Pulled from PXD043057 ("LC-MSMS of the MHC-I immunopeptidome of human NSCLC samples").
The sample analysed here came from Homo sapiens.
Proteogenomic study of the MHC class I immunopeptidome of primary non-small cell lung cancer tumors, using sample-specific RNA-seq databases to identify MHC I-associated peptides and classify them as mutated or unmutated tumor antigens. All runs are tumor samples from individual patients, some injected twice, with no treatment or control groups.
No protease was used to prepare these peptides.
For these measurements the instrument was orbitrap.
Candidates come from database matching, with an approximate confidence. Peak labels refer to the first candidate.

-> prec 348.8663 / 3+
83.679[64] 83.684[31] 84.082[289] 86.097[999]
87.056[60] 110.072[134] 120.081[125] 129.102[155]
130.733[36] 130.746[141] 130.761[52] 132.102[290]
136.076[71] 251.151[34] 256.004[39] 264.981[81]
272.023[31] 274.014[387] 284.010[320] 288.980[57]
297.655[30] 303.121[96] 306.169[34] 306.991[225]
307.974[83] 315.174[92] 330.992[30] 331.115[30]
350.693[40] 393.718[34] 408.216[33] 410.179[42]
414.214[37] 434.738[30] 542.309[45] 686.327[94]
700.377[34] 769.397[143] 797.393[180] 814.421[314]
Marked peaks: Imm-K-NH3 (84.08) | Imm-L/I (86.10) | Imm-N (87.06) | Imm-H (110.07) | y(1) (132.10) | Imm-Y (136.08) | internal IH (251.15) | b(5)-H2O²⁺ (306.17) | b(5)²⁺ (315.17) | b(6)²⁺ (350.69) | internal HSAN (410.18) | internal YIH (414.21) | b(4) (542.31) | b(6) (700.38) | b(7)-NH3 (797.39) | b(7) (814.42)
Top hit: KYIHSANVL, probability 0.99
Chemical formula: C48H77N13O13 | Monoisotopic mass: 1043.5764 Da | Precursor mass error: +0.7 ppm | Measured neutral mass: 1043.577 Da | Residues the ladder does not order: K1-H4